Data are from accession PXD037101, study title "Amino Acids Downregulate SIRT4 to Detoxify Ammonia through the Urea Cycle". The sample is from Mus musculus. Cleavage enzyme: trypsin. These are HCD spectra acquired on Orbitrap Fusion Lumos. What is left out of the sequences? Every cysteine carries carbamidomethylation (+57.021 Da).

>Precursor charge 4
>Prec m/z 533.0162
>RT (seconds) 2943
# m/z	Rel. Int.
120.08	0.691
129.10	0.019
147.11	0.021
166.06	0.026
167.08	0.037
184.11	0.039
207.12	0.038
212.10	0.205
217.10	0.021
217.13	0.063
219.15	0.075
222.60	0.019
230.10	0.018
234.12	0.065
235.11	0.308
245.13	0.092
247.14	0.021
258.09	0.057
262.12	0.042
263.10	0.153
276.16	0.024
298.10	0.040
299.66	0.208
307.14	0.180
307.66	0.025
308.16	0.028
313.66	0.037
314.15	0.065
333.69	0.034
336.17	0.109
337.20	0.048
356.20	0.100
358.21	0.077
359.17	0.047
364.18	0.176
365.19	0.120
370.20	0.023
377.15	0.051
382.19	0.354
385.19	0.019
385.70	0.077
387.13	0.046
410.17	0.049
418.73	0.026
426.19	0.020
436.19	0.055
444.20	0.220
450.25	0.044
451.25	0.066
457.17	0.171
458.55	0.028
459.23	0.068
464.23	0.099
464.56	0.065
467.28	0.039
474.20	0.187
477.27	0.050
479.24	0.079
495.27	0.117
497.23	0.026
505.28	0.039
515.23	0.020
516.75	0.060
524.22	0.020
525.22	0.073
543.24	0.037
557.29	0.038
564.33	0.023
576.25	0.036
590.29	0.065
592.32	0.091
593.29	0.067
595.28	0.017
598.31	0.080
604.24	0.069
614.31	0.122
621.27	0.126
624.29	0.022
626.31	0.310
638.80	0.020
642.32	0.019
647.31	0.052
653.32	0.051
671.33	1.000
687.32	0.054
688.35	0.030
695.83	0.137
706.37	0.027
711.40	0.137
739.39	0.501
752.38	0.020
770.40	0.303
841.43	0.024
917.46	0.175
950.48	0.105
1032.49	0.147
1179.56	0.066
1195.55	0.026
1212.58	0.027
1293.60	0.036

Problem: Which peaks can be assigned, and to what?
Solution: y1 (147.11); y2 (307.14); y3 (444.20); y3^2 (222.60); y4 (557.29); y5 (614.31); y5^2 (307.66); y6 (671.33); y6^2 (336.17); y7 (770.40); y7^2 (385.70); y8 (917.46); y8^2 (459.23); y9 (1032.49); y9^2 (516.75); y10 (1179.56); y10^2 (590.29); y11 (1293.60); y11^2 (647.31); y12^2 (695.83); y13^2 (752.38); b2 (245.13); b3 (382.19); b4 (479.24); b5 (626.31); b5^2 (313.66); b6 (739.39); b6^2 (370.20); b7^2 (418.73); b8 (950.48); b10 (1212.58); y1-H2O (129.10); y3-H2O (426.19); y11-NH3^2 (638.80); y12-NH3^2 (687.32); b3-H2O (364.18); b10-NH3 (1195.55); a2 (217.13); a4 (451.25); a5 (598.31); a6 (711.40); internal PN-CO (184.11); internal PN (212.10); internal FV-CO (219.15); internal NF-CO (234.12); internal FV (247.14); internal NF (262.12); internal FD (263.10); internal HC (298.10); internal PFL (358.21); internal PNF (359.17); internal NFD (377.15); internal FDF (410.17); internal PNFD (474.20); internal HPFL (495.27); internal PHPFL (592.32); internal PNFDF (621.27); imm. F (120.08)

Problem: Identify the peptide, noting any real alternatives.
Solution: FPHPFLPNFDFVGGLHCK
Conf.: 0.98
Lower-ranked matches: none close

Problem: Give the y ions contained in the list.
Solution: y1, y2, y3, y4, y5, y6, y7, y8, y9, y10, y11, y12 and y13.

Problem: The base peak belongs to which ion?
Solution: At m/z 671.33 the ion is y6, which denotes the last 6 residues (GGLHCK), charge 1+.

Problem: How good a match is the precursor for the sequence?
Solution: The expected m/z is 533.0161, making the error +0.2 ppm.

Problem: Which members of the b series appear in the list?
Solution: b2, b3, b4, b5, b6, b7, b8 and b10.